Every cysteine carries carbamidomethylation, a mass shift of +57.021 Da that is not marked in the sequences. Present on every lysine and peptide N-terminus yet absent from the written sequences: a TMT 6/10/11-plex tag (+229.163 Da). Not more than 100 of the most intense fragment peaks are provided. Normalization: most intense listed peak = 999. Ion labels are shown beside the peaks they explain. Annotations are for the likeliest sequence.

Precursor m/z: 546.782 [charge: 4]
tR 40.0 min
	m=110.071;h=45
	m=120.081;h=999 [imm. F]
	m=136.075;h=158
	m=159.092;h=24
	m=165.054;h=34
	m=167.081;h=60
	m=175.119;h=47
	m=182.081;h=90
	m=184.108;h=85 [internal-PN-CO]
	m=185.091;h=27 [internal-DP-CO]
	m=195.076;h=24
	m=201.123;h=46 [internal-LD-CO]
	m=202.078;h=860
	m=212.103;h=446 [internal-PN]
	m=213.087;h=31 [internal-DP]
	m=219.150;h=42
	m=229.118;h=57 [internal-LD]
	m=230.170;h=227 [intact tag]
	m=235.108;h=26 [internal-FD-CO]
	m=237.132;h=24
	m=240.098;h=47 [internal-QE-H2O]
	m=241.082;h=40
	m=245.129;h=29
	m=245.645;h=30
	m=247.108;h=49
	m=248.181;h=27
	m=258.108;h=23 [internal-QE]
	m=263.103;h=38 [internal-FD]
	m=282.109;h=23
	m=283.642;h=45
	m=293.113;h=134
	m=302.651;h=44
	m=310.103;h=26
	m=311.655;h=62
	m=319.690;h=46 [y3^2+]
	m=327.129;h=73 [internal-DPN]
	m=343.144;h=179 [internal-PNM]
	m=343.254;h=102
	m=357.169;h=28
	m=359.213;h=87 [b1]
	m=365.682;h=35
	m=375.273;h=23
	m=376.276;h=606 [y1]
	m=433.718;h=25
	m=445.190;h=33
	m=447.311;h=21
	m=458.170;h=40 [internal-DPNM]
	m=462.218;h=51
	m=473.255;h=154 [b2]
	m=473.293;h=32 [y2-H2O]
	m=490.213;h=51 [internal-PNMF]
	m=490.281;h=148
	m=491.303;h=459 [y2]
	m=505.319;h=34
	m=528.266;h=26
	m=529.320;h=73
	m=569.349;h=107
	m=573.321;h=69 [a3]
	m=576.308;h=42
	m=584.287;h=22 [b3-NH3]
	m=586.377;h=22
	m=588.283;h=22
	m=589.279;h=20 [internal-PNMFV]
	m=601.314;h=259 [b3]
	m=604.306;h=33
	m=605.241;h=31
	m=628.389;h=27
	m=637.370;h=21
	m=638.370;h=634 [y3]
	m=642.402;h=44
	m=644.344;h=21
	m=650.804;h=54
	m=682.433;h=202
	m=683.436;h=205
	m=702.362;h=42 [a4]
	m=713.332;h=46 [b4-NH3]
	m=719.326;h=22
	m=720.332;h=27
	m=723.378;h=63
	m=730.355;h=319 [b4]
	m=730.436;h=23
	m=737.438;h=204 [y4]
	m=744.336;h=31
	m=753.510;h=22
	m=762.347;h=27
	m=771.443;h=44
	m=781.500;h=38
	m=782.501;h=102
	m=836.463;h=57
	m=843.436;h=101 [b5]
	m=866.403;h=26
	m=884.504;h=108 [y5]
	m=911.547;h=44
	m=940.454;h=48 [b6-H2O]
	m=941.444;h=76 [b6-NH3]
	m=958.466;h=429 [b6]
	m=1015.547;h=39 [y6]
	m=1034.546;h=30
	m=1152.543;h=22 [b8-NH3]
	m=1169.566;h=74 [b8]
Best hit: ENQELDPNMFVFDK
ID confidence: 0.99
Mods: only the fixed ones | Chemical formula: C92[13C]8H152N20[15N]2O30S | Theoretical neutral mass: 2183.0975 Da | Intensity explained: 62% | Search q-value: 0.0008 | Measured neutral mass: 2183.099 Da

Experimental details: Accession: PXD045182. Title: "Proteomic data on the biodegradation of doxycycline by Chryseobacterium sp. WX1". Origin (species): Chryseobacterium sp. P567. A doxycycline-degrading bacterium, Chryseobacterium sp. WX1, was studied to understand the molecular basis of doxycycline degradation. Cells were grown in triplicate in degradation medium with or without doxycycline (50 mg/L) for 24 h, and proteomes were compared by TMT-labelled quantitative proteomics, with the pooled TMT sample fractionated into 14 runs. Conditions of this sample: strain: WX1; material: cells; time: 24 h; medium: doxycycline degradation medium. The peptides come from proteins digested with trypsin. Mass spectrometer: Orbitrap Exploris 480. Fragmentation method: HCD.